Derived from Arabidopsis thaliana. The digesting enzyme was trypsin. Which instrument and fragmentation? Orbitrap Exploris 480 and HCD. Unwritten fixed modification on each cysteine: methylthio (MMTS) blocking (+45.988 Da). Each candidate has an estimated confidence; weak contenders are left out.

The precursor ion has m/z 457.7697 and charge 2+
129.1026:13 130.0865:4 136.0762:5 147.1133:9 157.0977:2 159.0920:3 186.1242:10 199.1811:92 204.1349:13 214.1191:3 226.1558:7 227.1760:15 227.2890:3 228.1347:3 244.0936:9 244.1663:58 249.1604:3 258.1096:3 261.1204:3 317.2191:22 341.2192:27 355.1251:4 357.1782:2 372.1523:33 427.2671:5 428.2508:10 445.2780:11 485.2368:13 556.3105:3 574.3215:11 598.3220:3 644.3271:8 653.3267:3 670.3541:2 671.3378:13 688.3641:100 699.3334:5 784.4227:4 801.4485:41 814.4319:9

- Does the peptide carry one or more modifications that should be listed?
  None to report.

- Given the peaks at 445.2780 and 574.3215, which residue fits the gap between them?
  Gap of 129.0435 observed, consistent with residue mass 129.0426 for glutamate (E).

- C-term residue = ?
  K, lysine.

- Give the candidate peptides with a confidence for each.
  IINEQLGK
Posterior probability: 99%
Alternatives: none

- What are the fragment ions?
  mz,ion
147.11,y1
204.13,y2
317.22,y3
445.28,y4
574.32,y5
688.36,y6
801.45,y7
227.18,b2
341.22,b3
598.32,b5
129.10,y1-H2O
130.09,y1-NH3
186.12,y2-H2O
427.27,y4-H2O
428.25,y4-NH3
556.31,y5-H2O
670.35,y6-H2O
671.34,y6-NH3
784.42,y7-NH3
199.18,a2
228.13,internal-IN
244.09,internal-NE
258.11,internal-EQ
357.18,internal-INE
372.15,internal-NEQ
485.24,internal-INEQ

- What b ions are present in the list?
  b2, b3 and b5.

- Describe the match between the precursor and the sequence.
  With a calculated m/z of 457.7689, the error comes to +1.7 ppm.

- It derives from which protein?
  Methylenetetrahydrofolate reductase (NADH) 1 (MTHFR1, Q9SE60), residues 423 to 430 (shared; other genes: 1).

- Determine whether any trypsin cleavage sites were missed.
  It has none.